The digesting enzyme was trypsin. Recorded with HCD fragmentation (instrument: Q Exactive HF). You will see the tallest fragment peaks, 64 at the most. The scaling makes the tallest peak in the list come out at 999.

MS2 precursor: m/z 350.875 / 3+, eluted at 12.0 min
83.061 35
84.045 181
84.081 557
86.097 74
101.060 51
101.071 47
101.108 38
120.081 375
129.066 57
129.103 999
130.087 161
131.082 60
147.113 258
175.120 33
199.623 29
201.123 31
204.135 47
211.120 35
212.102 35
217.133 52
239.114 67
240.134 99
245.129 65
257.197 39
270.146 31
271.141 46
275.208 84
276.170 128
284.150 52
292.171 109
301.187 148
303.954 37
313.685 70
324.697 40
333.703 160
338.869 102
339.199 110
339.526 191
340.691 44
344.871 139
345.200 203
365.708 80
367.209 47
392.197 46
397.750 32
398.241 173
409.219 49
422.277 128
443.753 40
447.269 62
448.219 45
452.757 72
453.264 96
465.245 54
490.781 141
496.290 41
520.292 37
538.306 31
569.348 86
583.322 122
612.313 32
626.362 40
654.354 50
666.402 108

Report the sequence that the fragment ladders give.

Precursor m/z 350.875 at 3+ works out to 1049.603 Da neutral mass.

The y series goes from the C-terminus, and its starting value is water plus a proton (19.018):
y1 147.113: +128.095 = K
y2 275.208: +128.095 = K
y3 422.277: +147.069 = F
y4 569.348: +147.071 = F
y5 666.402: +97.054 = P
End of the y ladder to MH+: 384.21 = a stretch of undetermined residues

That gives (384.21 Da)PFFKK; these steps do not settle the rest.

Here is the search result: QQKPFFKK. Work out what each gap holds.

QQK weighs 384.212, for the gap of 384.21.
Whole peptide: calculated 1049.602 Da, measured 1049.603.

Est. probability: 99%
Interpreted peaks:
84.045: Q-NH3 immonium
84.081: K-NH3 immonium
101.071: a1
101.108: K immonium
120.081: F immonium
129.103: y1-H2O
130.087: y1-NH3
147.113: y1
239.114: b2-H2O
257.197: y2-H2O
275.208: y2
333.703: y5 2+
344.871: prec-H2O 3+
345.200: prec-NH3 3+
367.209: b3-H2O
392.197: int PFF
397.750: y6 2+
422.277: y3
443.753: b7-H2O 2+
452.757: b7 2+
453.264: y7-NH3 2+
465.245: b4-NH3
520.292: int KPFF
569.348: y4
612.313: b5-NH3
666.402: y5